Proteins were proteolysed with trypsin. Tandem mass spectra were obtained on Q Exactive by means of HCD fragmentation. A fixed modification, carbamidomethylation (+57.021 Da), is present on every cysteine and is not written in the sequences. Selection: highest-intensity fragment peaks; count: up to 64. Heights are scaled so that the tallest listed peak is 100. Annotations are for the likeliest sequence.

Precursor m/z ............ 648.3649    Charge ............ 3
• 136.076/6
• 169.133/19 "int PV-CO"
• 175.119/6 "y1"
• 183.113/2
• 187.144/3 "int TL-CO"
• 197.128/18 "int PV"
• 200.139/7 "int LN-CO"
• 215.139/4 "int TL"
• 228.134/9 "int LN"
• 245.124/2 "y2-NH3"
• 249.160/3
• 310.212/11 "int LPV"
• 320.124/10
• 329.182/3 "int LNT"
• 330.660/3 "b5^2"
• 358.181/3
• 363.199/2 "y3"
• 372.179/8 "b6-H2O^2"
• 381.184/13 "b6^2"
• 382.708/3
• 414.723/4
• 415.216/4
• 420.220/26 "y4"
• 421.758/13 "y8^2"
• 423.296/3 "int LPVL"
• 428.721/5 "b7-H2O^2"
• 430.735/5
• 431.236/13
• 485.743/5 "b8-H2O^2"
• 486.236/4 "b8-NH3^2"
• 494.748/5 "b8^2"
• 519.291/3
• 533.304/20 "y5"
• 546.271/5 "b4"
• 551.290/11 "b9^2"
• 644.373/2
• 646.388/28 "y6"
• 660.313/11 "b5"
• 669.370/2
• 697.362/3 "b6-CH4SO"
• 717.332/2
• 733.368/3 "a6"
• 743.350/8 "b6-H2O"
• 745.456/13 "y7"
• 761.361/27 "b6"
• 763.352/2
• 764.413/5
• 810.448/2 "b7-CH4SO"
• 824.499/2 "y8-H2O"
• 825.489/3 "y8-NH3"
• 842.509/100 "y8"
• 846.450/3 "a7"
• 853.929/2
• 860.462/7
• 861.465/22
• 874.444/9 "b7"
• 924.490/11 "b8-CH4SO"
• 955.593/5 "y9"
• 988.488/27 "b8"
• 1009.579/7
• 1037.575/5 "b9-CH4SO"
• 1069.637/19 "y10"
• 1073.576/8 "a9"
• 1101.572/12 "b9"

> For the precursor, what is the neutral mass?
Computed: 1942.073 Da. Method: (m/z − 1.00728) × 3.

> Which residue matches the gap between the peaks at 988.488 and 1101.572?
Gap: 113.084 | Match: leucine or isoleucine (L/I) | Residue mass: 113.084

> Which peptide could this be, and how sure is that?
M[Oxidation]RELNTLNLPVLLGTSR (confidence 0.99)